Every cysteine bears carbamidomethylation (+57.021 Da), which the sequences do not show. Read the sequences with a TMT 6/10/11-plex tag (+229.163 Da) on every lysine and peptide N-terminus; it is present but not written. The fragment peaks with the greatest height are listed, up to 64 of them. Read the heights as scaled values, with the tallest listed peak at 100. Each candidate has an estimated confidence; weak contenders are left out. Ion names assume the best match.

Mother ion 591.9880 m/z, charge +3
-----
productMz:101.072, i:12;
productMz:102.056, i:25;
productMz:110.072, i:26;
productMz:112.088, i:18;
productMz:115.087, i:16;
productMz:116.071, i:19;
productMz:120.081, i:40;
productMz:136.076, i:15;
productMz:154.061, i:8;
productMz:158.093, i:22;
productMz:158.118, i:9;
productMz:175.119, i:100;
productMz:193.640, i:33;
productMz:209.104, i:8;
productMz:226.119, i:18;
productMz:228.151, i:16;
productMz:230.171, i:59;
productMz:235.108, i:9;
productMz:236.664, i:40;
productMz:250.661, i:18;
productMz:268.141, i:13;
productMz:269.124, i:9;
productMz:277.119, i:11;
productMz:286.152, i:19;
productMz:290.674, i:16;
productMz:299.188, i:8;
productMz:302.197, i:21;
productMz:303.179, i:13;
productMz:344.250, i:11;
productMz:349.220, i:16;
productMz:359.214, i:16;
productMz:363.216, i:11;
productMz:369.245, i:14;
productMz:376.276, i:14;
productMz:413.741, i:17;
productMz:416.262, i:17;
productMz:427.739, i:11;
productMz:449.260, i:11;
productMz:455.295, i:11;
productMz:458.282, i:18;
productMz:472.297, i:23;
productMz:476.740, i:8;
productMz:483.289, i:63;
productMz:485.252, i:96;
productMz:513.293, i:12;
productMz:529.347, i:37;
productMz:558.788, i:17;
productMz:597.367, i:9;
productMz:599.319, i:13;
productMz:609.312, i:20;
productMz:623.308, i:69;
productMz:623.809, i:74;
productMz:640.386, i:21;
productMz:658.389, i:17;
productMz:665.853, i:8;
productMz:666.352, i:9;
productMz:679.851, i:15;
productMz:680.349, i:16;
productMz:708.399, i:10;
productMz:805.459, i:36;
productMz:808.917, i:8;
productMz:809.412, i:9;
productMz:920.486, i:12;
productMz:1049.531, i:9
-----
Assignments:
  101.07 immonium Q
  102.06 immonium E
  112.09 immonium R-NH3
  120.08 immonium F
  158.09 y1-NH3
  175.12 y1
  193.64 b1^2+
  226.12 internal-PQ
  230.17 cleaved tag
  250.66 b2^2+
  277.12 internal-FE
  286.15 y2-NH3
  290.67 b3-NH3^2+
  299.19 b3^2+
  303.18 y2
  363.22 b4^2+
  416.26 y3
  427.74 b5^2+
  476.74 b6-NH3^2+
  483.29 b2-NH3
  485.25 b6^2+
  529.35 y4
  558.79 b7^2+
  597.37 b3
  623.31 b8^2+
  623.81 b8^2+ iso1
  658.39 y5
  679.85 b9^2+
  680.35 b9^2+ iso1
  708.40 b4-NH3
  805.46 y6
  920.49 y7
  1049.53 y8
Peptide matches:
* RNPQEDFELIQR, probability 99%
PTMs: only the fixed ones; Theoretical neutral mass: 1772.9372 Da; Error: +2.8 ppm; Share of listed intensity explained: 67%; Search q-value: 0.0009; From protein: Mitogen-activated protein kinase kinase kinase kinase 3 (Map4k3, Q99JP0); Position in protein: 10-21; Neutral mass: 1772.942 Da; Order not shown by the fragments: none

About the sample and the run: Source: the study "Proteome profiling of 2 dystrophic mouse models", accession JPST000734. Sample species: Mus musculus. Sample details: strain: C57BL/6 background; material: tibialis anterior muscle; health: mixed: healthy and Duchenne muscular dystrophy models; time: 16 weeks of age; multiplexed genotypes: wild type, mdx, mdx52 (3 mice each); fraction: IEF fraction 65. Protease used: trypsin. The spectra come from Q Exactive, and fragmentation was by HCD.